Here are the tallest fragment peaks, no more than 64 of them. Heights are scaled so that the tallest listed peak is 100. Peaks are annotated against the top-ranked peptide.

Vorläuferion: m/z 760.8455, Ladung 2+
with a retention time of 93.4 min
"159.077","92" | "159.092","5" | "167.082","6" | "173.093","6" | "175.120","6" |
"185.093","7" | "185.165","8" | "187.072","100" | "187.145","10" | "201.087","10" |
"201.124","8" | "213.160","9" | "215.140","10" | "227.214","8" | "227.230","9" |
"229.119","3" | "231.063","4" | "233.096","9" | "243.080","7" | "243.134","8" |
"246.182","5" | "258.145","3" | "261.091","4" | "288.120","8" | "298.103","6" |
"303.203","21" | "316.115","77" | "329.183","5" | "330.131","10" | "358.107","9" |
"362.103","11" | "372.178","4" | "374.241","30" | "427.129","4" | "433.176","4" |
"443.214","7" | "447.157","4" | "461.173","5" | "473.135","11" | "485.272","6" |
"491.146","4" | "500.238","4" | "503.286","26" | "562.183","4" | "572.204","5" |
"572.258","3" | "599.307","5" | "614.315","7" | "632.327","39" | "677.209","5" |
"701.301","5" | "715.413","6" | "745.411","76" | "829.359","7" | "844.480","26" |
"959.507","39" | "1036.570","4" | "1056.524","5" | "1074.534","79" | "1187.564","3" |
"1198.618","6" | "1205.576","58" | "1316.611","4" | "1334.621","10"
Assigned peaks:
y2	246.182
y3	303.203
y4	374.241
y5	503.286
y6	632.327
y7	745.411
y8	844.480
y9	959.507
y10	1074.534
y11	1205.576
y12	1334.621
b2	187.072
b3	316.115
b4	447.157
b5	562.183
b6	677.209
y5-18	485.272
y6-18	614.315
y10-18	1056.524
y11-18	1187.564
y12-18	1316.611
b3-18	298.103
a2	159.077
a3	288.120
int. AE-28	173.093
int. VL-28	185.165
int. AE	201.087
int. VL	213.160
int. LE-28	215.140
int. DD	231.063
int. EM-28	233.096
int. EM-18	243.080
int. LE	243.134
int. EM	261.091
int. DDV	330.131
int. MDD	362.103
int. LEE	372.178
int. DDVL	443.214
int. MDDV	461.173
int. EMDD	491.146
Ranked matches: {"DAEMDDVLEEAGVK": "99%"}
Formula: C62H101N15O27S; Calculated mass: 1519.6712 Da; Bond coverage: 11 of 13; Protein: RRP12-like protein (rrp12, Q4KMF4); Taxon: Danio rerio; Residues whose order the peaks leave open: D1-A2, V13-K14

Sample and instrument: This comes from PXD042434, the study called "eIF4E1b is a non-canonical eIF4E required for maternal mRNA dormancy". The sample comes from Danio rerio. The peptides result from digestion with trypsin. Ions fragmented via HCD.